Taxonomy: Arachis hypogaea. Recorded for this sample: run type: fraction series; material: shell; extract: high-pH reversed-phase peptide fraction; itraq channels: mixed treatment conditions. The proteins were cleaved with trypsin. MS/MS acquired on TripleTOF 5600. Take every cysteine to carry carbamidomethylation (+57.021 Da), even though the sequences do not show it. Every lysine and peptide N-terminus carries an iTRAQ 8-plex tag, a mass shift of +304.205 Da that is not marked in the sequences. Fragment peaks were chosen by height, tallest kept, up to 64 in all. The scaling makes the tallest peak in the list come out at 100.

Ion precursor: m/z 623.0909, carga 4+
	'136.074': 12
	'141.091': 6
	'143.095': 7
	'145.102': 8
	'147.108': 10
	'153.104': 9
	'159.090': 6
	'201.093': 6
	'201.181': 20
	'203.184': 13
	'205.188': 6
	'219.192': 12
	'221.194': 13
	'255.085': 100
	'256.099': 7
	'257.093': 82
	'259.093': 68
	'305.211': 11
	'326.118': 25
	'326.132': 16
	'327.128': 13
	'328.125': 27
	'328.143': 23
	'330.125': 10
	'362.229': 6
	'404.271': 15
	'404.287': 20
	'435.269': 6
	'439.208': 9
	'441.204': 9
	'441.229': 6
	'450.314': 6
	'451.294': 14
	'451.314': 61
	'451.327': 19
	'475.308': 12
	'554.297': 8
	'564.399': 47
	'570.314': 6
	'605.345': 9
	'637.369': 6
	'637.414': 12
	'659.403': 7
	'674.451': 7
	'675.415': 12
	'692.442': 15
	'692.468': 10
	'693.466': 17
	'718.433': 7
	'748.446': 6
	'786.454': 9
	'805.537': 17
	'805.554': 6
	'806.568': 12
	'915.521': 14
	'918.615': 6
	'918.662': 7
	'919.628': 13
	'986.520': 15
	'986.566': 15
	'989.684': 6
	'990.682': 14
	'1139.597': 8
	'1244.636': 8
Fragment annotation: 451.31 is y1; 404.29 is b1; 570.31 is y6-NH3++; 659.40 is b4-H2O; 159.09 is immonium W; 305.21 is cleaved tag
Call: VATTTPMTPELFMQWK
Match confidence: 60%
Lower-ranked matches: VPDSTYDMIGGLDQQIK at M+1, probability 10%
Different peptides fit this precursor.